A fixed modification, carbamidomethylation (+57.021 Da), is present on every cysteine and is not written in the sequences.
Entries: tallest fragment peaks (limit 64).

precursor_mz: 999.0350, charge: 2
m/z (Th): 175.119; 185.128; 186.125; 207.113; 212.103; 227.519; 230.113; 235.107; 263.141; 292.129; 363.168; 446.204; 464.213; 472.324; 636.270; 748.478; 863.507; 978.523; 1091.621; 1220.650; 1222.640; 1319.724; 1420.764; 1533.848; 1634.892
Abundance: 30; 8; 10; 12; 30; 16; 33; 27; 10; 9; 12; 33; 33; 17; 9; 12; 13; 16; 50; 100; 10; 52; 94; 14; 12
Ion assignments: 175.119: y1 | 185.128: int IA | 207.113: a2 | 212.103: int QT-H2O | 230.113: int QT | 235.107: b2 | 292.129: int YQ | 363.168: b3 | 446.204: b4-H2O | 464.213: b4 | 472.324: y4 | 748.478: y6 | 863.507: y7 | 978.523: y8 | 1091.621: y9 | 1220.650: y10 | 1319.724: y11 | 1420.764: y12 | 1533.848: y13 | 1634.892: y14
Peptide: AYQTLTVEIDDYIALIR [0.99]
PTMs: none; Formula: C91H145N21O29; Calculated monoisotopic mass: 1996.0517 Da; Share of listed intensity explained: 92%; Bonds covered: 12 of 16; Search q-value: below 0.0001; Precursor neutral mass: 1996.055 Da; Residues the ladder does not order: A1-Y2, Y12-I13, A14-I16

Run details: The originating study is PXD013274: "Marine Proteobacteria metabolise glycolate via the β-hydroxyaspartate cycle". Taxonomy: Paracoccus denitrificans PD1222. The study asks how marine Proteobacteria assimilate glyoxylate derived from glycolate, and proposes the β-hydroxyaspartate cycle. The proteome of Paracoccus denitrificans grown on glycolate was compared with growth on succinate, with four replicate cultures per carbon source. Recorded for this sample: strain: PD1222; material: cells; time: mid-exponential phase; extract: SDS lysate, tryptic peptides (SP3). Proteins were subjected to digestion with trypsin. The instrument used was Q Exactive.